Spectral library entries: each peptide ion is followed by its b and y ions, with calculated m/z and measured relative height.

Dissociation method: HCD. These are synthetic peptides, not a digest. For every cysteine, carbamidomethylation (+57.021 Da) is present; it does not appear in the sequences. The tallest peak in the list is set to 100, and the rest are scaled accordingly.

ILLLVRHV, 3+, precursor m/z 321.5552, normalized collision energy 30
(118.086 | 6) y1+
(227.175 | 26) b2+
(255.145 | 14) y2+
(312.203 | 13) y5++
(368.745 | 9) y6++
(411.246 | 19) y3+
(510.315 | 58) y4+
(623.399 | 100) y5+
(736.483 | 21) y6+

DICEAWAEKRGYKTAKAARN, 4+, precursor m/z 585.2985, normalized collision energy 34
(133.061 | 13) y1+
(229.118 | 37) b2+
(280.169 | 7) y5++
(289.162 | 1) y2+
(315.688 | 6) y6++
(360.199 | 7) y3+
(366.212 | 12) y7++
(389.149 | 13) b3+
(412.570 | 2) y11+++
(430.259 | 3) y8++
(431.236 | 28) y4+
(455.269 | 11) y12+++
(498.283 | 5) y13+++
(518.192 | 2) b4+
(521.962 | 19) y14+++
(540.301 | 4) y10++
(559.331 | 14) y5+
(583.988 | 39) y15+++
(607.667 | 64) y16+++
(618.352 | 9) y11++
(630.368 | 13) y6+
(650.682 | 41) y17+++
(682.399 | 18) y12++
(704.025 | 100) y18+++
(731.416 | 14) y7+
(746.921 | 12) y13++
(782.439 | 39) y14++
(859.511 | 2) y8+
(875.479 | 25) y15++
(910.998 | 26) y16++
(975.519 | 4) y17++

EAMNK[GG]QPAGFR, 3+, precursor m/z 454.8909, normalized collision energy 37
(175.119 | 19) y1+
(201.087 | 6) b2+
(274.153 | 8) y5++
(322.187 | 3) y2+
(332.127 | 1) b3+
(379.209 | 26) y3+
(450.246 | 34) y4+
(547.299 | 100) y5+
(675.357 | 5) y6+
(688.308 | 1) b5+
(917.495 | 1) y7+

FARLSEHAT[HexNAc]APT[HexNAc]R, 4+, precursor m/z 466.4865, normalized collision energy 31
(175.119 | 10) y1+
(219.113 | 1) b2+
(375.214 | 3) b3+
(421.219 | 100) b7++
(456.738 | 49) b8++
(575.330 | 5) b5+
(576.299 | 37) y3+
(647.336 | 19) y4+
(704.373 | 60) b6+
(841.432 | 13) b7+

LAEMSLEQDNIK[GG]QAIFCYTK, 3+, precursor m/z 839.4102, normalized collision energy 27
(147.113 | 8) y1+
(185.128 | 100) b2+
(248.160 | 16) y2+
(314.171 | 92) b3+
(411.224 | 21) y3+
(445.212 | 12) b4+
(532.244 | 11) b5+
(571.254 | 39) y4+
(636.824 | 51) y9++
(645.328 | 11) b6+
(693.366 | 8) y10++
(718.323 | 89) y5+
(750.387 | 6) y11++
(774.370 | 7) b7+
(807.901 | 18) y12++
(831.407 | 61) y6+
(843.412 | 4) b14++
(871.930 | 21) y13++
(902.429 | 76) b8+
(936.451 | 53) y14++
(992.993 | 43) y15++
(1017.456 | 6) b9+
(1030.503 | 73) y8+
(1036.510 | 100) y16++
(1102.030 | 64) y17++
(1131.499 | 11) b10+
(1166.551 | 53) y18++
(1202.070 | 28) y19++
(1244.583 | 16) b11+
(1272.641 | 45) y9+
(1385.725 | 8) y10+
(1499.767 | 8) y11+
(1614.779 | 11) b13+

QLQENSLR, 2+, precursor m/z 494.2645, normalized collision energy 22
(175.119 | 23) y1+
(242.150 | 32) b2+
(288.203 | 15) y2+
(370.208 | 9) b3+
(373.693 | 49) y6++
(375.235 | 35) y3+
(430.235 | 7) y7++
(489.278 | 67) y4+
(618.321 | 100) y5+
(746.379 | 97) y6+
(859.463 | 11) y7+

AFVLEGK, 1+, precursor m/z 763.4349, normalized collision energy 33
(147.113 | 9) y1+
(204.134 | 35) y2+
(219.113 | 66) b2+
(318.181 | 100) b3+
(333.177 | 35) y3+
(431.265 | 18) b4+
(446.261 | 48) y4+
(545.329 | 20) y5+
(560.308 | 5) b5+
(692.398 | 5) y6+

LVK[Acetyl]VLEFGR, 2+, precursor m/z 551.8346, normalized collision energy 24
(175.119 | 2) y1+
(213.160 | 34) b2+
(232.140 | 8) y2+
(379.209 | 18) y3+
(383.265 | 78) b3+
(445.758 | 93) y7++
(482.334 | 24) b4+
(495.293 | 26) y8++
(508.251 | 31) y4+
(595.418 | 8) b5+
(621.336 | 70) y5+
(720.404 | 92) y6+
(724.460 | 4) b6+
(871.529 | 2) b7+
(890.509 | 100) y7+
(989.578 | 4) y8+

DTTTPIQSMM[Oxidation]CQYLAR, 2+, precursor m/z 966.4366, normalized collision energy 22
(175.119 | 3) y1+
(217.082 | 1) b2+
(246.156 | 6) y2+
(359.240 | 6) y3+
(419.177 | 9) b4+
(522.303 | 2) y4+
(629.314 | 3) b6+
(650.362 | 2) y5+
(757.352 | 100) y12++
(807.875 | 18) y13++
(810.393 | 5) y6+
(844.405 | 2) b8+
(858.399 | 8) y14++
(957.428 | 19) y7+
(1088.469 | 6) y8+
(1175.501 | 18) y9+
(1303.559 | 13) y10+
(1513.696 | 18) y12+

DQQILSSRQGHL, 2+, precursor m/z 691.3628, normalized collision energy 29
(244.093 | 48) b2+
(269.161 | 12) y2+
(326.182 | 7) y3+
(372.151 | 92) b3+
(392.707 | 1) y7++
(449.249 | 3) y8++
(454.241 | 5) y4+
(485.235 | 36) b4+
(505.791 | 4) y9++
(569.820 | 23) y10++
(598.320 | 8) b5+
(610.342 | 9) y5+
(625.815 | 41) b11++
(633.849 | 14) y11++
(685.352 | 2) b6+
(697.374 | 23) y6+
(784.406 | 78) y7+
(897.490 | 100) y8+
(928.485 | 5) b8+
(1010.574 | 38) y9+
(1056.543 | 5) b9+
(1113.565 | 10) b10+
(1138.633 | 18) y10+

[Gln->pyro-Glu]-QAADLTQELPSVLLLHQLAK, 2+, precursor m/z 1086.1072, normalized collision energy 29
(147.113 | 4) y1+
(218.150 | 6) y2+
(331.234 | 4) y3+
(369.140 | 26) b4+
(459.293 | 8) y4+
(482.225 | 27) b5+
(583.272 | 29) b6+
(596.352 | 16) y5+
(609.882 | 2) y11++
(666.424 | 3) y12++
(709.436 | 8) y6+
(711.331 | 8) b7+
(794.975 | 5) y14++
(822.520 | 6) y7+
(840.373 | 51) b8+
(845.499 | 6) y15++
(902.041 | 4) y16++
(935.604 | 9) y8+
(953.457 | 8) b9+
(959.554 | 3) y17++
(1034.672 | 3) y9+
(1121.704 | 6) y10+
(1218.757 | 100) y11+
(1331.841 | 20) y12+
(1460.884 | 13) y13+
(1588.942 | 7) y14+
(1689.990 | 6) y15+